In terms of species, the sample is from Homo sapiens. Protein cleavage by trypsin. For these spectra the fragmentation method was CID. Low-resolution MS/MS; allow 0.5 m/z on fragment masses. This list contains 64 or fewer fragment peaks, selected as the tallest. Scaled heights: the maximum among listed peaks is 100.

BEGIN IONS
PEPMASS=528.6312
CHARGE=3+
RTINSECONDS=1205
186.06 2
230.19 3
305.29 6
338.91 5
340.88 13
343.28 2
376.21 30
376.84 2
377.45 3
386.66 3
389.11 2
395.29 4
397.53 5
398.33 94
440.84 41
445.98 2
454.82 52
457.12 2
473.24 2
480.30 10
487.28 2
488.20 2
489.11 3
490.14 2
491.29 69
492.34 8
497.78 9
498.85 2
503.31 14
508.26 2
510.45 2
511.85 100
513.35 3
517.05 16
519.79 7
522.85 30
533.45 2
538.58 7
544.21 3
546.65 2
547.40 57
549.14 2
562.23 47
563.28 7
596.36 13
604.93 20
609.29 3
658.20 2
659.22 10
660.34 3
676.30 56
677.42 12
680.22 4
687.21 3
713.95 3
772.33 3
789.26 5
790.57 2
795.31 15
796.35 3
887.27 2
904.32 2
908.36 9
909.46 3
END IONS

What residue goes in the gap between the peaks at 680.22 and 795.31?
Measured gap 115.09 versus residue mass 115.03: a match to aspartate (D).

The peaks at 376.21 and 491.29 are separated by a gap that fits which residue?
The two peaks differ by 115.08; this matches aspartate (D), residue mass 115.03.

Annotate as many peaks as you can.
376.21 [y1 +K[+229.1629]], 491.29 [y2 +D], 562.23 [y3 +A], 676.30 [y4 +N], 395.29 [y5²⁺ +I], 343.28 [b1 +[+229.1629]-I], 480.30 [b2 +H], 609.29 [b3 +E], 680.22 [b4 +A], 340.88 [b4²⁺], 795.31 [b5 +D], 398.33 [b5²⁺], 908.36 [b6 +I], 454.82 [b6²⁺], 511.85 [b7²⁺ +N], 547.40 [b8²⁺ +A], 604.93 [b9²⁺ +D], 473.24 [y2-H2O], 659.22 [y4-NH3], 772.33 [y5-NH3], 522.85 [precursor-H2O³⁺], 492.34 [y2+i], 563.28 [y3+i], 660.34 [y4-NH3+i], 677.42 [y4+i], 796.35 [b5+i], 909.46 [b6+i]

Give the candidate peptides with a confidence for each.
[+229.1629]-IHEADINADK[+229.1629]
Match confidence: 99%
Alternatives: none found

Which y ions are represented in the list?
y1, y2, y3, y4 and y5.

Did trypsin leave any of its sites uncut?
No missed sites.

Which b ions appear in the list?
b1, b2, b3, b4, b5, b6, b7, b8 and b9.

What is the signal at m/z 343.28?
Assignment for m/z 343.28: b1, i.e. the first residue (I), charge 1+.